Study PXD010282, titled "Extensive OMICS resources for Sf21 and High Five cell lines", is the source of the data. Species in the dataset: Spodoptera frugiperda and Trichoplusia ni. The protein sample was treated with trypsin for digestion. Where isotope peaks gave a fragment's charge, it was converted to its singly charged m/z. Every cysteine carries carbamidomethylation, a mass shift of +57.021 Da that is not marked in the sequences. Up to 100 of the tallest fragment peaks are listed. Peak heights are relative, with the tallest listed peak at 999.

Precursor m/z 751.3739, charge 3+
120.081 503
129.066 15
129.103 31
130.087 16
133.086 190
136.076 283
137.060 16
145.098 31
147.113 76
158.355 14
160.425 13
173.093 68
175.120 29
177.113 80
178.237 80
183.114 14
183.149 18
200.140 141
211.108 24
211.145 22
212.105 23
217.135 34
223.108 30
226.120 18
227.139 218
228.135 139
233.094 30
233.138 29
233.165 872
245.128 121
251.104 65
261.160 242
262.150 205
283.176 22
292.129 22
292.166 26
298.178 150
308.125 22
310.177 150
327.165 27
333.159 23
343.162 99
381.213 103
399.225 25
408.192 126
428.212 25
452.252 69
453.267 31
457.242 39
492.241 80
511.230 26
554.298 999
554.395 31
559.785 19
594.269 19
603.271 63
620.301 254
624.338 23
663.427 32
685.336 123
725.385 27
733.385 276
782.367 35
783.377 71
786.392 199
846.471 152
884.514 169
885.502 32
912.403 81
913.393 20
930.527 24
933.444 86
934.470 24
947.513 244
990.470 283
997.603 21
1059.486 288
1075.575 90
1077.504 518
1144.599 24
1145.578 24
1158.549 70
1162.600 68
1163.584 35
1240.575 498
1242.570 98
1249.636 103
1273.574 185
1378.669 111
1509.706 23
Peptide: (ac)-ALATATATMESSQTLIQTESR
Probability correct: 0.99
Formula: C92H158N26O37S
Monoisotopic mass: 2251.1002 Da
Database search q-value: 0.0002
Organism: Trichoplusia ni
Observed mass: 2251.100 Da
Assignments: 175.120 [y1], 227.139 [b2], 245.128 [y2-17], 262.150 [y2], 298.178 [b3], 381.213 [b4-18], 399.225 [b4], 452.252 [b5-18], 492.241 [y4], 603.271 [y5-17], 620.301 [y5], 624.338 [b7-18], 725.385 [b8-18], 733.385 [y6], 846.471 [y7], 947.513 [y8], 1075.575 [y9], 1144.599 [y10-18], 1145.578 [y10-17], 1162.600 [y10], 1249.636 [y11], 1378.669 [y12], 1509.706 [y13]